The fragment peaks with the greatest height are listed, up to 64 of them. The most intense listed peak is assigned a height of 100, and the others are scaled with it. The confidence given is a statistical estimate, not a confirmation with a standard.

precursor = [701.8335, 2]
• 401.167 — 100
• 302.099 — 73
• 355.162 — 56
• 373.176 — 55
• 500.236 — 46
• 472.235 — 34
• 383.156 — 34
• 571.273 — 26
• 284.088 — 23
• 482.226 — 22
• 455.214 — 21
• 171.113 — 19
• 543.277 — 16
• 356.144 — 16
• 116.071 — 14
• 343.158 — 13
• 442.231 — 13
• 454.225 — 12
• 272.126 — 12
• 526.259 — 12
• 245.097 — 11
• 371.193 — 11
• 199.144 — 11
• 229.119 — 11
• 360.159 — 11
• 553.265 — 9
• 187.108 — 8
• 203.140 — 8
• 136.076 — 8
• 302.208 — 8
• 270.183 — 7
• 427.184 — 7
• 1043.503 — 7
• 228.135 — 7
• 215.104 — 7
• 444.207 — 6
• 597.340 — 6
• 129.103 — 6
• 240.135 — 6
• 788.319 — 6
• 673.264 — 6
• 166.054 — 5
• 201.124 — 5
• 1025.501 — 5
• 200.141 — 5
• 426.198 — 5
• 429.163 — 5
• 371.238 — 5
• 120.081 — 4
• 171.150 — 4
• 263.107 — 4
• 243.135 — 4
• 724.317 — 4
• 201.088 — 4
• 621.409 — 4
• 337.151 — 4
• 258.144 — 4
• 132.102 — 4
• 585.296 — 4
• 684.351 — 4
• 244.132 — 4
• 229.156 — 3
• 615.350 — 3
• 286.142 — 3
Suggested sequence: EKLPFPSDEPM(+15.99)P (80%) / something else (20%)
Annotation:
116.071	y1
120.081	imm F
240.135	b2-18
245.097	y2-18
258.144	b2
263.107	y2
360.159	y3
597.340	b5-18
615.350	b5
724.317	y7-64
788.319	y7
1025.501	b9-18
1043.503	b9

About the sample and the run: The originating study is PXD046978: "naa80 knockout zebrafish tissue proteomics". Species: Danio rerio. Tissue lysis in NP-40 buffer, reduction/alkylation, protein aggregation capture on magnetic beads, trypsin/LysC digestion, C18 desalting; nanoLC 50 cm C18, 195 min gradient, Orbitrap Exploris 480 DDA Top15 HCD. Conditions of this sample: material: gut; genotype: wild type. Peptides were generated by digestion with trypsin. Spectra were recorded on Orbitrap Exploris 480 using HCD fragmentation.